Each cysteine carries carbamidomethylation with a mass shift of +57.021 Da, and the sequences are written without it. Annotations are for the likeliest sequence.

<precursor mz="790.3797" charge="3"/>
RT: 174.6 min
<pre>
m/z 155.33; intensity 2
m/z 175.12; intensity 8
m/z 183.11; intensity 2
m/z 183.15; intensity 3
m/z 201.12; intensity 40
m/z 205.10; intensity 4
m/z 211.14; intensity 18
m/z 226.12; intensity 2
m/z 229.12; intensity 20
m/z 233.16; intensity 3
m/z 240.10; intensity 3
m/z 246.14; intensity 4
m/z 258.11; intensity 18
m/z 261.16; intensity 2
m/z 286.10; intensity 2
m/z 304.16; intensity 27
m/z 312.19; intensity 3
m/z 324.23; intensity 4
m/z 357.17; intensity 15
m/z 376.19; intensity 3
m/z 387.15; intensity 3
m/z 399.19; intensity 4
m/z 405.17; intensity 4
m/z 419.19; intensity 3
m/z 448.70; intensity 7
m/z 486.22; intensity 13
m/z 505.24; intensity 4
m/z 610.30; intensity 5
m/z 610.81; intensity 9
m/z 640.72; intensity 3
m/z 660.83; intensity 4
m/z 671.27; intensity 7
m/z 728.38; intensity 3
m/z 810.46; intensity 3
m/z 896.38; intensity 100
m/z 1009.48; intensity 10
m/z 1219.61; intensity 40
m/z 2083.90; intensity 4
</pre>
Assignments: 175.12: y1 +R | 304.16: y2 +E | 419.19: y3 +D | 671.27: y5 +HD | 896.38: y7 +PQ | 448.70: y7++ | 1009.48: y8 +I | 505.24: y8++ | 1219.61: y10 +PL | 610.30: y10++ | 660.83: y11++ +T | 229.12: b2 +DL | 357.17: b3 +Q | 486.22: b4 +E | 201.12: a2 | 183.15: int(PL-CO) | 211.14: int(PL) | 226.12: int(PQ) | 240.10: int(QE-H2O) | 258.11: int(QE) | 312.19: int(TPL) | 324.23: int(PLI) | 376.19: int(FID) | 405.17: int(QEF)
Top candidate: DLQEFIDSTTPLIPQHDDER (0.99)
Formula: C102H157N27O38; Precursor error: -0.4 ppm; Matched intensity: 88%; Backbone bonds with an ion: 11 of 19; Source protein: ATP-binding protease component ClpA (clpA, Q9I0L8); Position in protein: 57-76; Observed mass: 2368.117 Da; Stretches of unproven order: D1-L2, F5-T9, P11-L12, P14-Q15, H16-D17

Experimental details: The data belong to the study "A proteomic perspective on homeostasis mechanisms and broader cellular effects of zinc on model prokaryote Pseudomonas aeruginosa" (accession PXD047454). Sample from Pseudomonas aeruginosa PAO1. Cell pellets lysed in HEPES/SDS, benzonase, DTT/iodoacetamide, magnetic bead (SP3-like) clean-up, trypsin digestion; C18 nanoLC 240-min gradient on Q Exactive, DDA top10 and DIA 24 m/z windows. Recorded for this sample: material: cells; medium: M9 minimal medium; time: 16 h (mid-log phase). Proteolytic enzyme: trypsin. What were the spectra measured on? Q Exactive.